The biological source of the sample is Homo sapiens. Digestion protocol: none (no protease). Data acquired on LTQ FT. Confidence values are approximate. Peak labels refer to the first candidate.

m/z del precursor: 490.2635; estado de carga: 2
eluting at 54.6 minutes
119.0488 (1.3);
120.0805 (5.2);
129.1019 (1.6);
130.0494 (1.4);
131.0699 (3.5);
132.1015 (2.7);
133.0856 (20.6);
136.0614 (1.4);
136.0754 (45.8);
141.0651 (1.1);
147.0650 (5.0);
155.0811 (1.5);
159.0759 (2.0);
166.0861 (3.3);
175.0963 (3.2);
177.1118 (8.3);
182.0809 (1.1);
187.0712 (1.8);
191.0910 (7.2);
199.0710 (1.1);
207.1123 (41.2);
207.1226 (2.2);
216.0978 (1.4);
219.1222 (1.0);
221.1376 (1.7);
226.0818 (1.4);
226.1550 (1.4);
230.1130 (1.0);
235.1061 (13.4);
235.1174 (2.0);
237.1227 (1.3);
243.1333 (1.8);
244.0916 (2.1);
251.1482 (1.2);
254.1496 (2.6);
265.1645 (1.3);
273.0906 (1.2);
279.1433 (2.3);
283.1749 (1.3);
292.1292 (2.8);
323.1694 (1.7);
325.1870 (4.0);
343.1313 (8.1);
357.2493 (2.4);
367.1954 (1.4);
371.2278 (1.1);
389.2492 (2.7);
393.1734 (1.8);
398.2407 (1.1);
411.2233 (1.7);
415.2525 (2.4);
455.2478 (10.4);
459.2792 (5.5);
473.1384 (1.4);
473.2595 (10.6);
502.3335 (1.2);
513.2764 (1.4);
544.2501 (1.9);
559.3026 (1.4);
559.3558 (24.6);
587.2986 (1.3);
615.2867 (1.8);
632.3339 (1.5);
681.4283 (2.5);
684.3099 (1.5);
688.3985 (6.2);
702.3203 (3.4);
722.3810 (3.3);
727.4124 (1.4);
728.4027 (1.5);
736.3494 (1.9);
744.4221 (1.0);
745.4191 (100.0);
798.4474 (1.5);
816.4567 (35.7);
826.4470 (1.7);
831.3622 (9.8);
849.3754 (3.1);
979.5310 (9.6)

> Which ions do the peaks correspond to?
mz,ion
132.1015,y1 +L
389.2492,y3 +RT
502.3335,y4 +L
559.3558,y5 +G
688.3985,y6 +E
745.4191,y7 +G
816.4567,y8 +A
235.1061,b2 +YA
292.1292,b3 +G
727.4124,y7-H2O
798.4474,y8-H2O
207.1123,a2
159.0759,internal GE-CO
187.0712,internal GE
226.0818,internal GEG-H2O
244.0916,internal GEG
136.0754,immonium Y

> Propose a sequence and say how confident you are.
YAGEGLRTL [99%]

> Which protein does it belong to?
Phospholipid-transporting ATPase ID (ATP8B2, P98198), residues 607 to 615.

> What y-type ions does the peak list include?
y1, y3, y4, y5, y6, y7 and y8.